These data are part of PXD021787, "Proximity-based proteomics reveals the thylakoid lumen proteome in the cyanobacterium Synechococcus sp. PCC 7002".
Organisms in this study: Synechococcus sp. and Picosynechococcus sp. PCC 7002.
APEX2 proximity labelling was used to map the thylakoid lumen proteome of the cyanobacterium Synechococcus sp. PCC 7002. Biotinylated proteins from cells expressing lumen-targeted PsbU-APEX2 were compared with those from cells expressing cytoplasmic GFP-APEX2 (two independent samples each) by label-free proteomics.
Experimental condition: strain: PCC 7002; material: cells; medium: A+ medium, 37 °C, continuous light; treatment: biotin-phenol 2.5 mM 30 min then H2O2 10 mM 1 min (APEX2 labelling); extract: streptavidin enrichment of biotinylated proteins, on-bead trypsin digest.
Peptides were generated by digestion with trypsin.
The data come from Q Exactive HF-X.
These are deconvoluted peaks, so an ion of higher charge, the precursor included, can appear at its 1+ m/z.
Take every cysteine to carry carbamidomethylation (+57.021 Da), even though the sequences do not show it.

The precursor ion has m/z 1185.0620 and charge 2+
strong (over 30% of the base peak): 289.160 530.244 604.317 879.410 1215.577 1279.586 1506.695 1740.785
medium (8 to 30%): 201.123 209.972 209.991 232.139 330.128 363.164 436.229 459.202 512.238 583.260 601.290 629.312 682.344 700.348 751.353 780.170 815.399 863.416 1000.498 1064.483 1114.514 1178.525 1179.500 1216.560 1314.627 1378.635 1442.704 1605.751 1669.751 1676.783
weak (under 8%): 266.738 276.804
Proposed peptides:
* SLEEAVAYQVTNGQGAM[Oxidation]PAFGGR	99%
Formula: C101H157N29O35S
Mass error: -1.0 ppm
Cleavages seen: 16 of 22
Protein: Cytochrome c6 (petJ, O30881)
Position in protein: 73-95
Precursor neutral mass: 2368.109 Da
Stretches of unproven order: S1-L2, G13-Q14, G15-A16, P18-A19, G22-R23
Fragment matches:
* 201.123 = b2+
* 232.139 = y2+
* 289.160 = y3+
* 330.128 = int EEA
* 363.164 = int AYQ
* 436.229 = y4+
* 459.202 = b4+
* 512.238 = b5-H2O+
* 530.244 = b5+
* 604.317 = y6+
* 629.312 = b6+
* 682.344 = b7-H2O+
* 700.348 = b7+
* 751.353 = y7+
* 863.416 = b8+
* 879.410 = y9+
* 1000.498 = y11-CH4SO+
* 1064.483 = y11+
* 1178.525 = y12+
* 1215.577 = y13-CH4SO+
* 1279.586 = y13+
* 1378.635 = y14+
* 1442.704 = y15-CH4SO+
* 1506.695 = y15+
* 1669.751 = y16+
* 1740.785 = y17+